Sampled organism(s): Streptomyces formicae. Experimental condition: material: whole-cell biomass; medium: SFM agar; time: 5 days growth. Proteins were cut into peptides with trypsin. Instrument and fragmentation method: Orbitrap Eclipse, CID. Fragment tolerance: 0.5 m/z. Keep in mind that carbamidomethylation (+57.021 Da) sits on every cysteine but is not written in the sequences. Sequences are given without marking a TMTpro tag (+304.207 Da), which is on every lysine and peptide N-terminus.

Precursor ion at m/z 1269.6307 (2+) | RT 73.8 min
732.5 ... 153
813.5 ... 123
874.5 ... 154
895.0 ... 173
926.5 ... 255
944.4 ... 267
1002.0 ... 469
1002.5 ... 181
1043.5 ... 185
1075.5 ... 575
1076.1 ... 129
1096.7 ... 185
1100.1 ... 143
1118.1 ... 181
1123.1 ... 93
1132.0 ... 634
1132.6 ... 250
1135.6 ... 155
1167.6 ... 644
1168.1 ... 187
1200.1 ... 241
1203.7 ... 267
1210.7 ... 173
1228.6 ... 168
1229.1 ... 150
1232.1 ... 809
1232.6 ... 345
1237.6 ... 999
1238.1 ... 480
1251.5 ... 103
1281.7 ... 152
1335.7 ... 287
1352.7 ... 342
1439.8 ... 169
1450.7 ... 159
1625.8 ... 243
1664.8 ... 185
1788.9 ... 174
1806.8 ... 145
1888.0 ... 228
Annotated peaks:
y18	1806.8
b4	732.5
b6	926.5
b8	1096.7
b9	1210.7
b10	1281.7
b11	1352.7
b12	1439.8
b14	1625.8
b14++	813.5
b15	1788.9
b16	1888.0
b17++	1002.0
b18++	1075.5
b19++	1132.0
b20++	1167.6
b21++	1232.1
b11-NH3	1335.7
b15++ or y18-H2O++	895.0
b16++ or y19-H2O++	944.4
Candidate: NLTVGHGLNAASGEYVDM(ox)IAEG
Estimated confidence: 99%
Modified residues: oxidation on M18 | Chemical formula: C102[13C]7H173N27[15N]2O38S | Monoisotopic mass: 2537.2393 Da | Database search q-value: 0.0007 | Source protein: Chaperonin GroEL (groEL, A0A291QB28) | Protein positions: 468-489 | Observed mass: 2537.247 Da | Cleavage: one end was not made by the enzyme | Order not shown by the fragments: N1-V4, G5-H6, G7-L8, G13-E14